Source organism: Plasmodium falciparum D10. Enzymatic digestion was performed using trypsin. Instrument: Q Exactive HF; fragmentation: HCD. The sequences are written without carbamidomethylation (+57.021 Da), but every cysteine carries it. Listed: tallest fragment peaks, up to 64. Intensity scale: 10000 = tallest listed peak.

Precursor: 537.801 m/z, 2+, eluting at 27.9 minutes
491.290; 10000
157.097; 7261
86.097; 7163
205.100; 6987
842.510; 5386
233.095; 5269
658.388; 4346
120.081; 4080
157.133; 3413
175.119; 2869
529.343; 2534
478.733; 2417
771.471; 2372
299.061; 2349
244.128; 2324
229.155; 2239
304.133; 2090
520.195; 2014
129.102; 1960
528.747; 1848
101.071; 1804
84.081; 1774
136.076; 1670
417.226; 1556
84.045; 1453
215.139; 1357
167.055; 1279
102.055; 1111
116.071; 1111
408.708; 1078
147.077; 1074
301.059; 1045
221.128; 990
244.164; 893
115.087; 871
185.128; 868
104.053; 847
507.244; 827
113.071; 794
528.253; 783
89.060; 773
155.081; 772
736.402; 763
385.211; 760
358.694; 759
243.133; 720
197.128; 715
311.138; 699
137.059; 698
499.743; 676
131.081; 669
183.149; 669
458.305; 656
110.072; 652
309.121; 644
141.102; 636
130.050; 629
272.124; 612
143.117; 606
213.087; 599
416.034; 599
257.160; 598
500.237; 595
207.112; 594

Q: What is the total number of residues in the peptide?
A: Length: 10 residues.

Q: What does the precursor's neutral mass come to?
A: That works out to 1073.587 Da: (m/z − 1.00728) × 2.

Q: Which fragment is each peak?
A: 175.119: y1; 458.305: y4; 529.343: y5; 658.388: y6; 771.471: y7; 842.510: y8; 233.095: b2; 304.133: b3; 257.160: y2-NH3; 528.253: b5-H2O; 205.100: a2; 272.124: internal EAA; 385.211: internal AIEA; 84.045: imm(E-H2O); 86.097: imm(L/I); 102.055: imm(E); 104.053: imm(M)

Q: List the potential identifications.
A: TMAIEAAIVR (0.99)

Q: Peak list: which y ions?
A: y1, y4, y5, y6, y7 and y8.

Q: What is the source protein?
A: Cullin-1, putative (PF3D7_0811000, Q8IAU5), residues 763 to 772.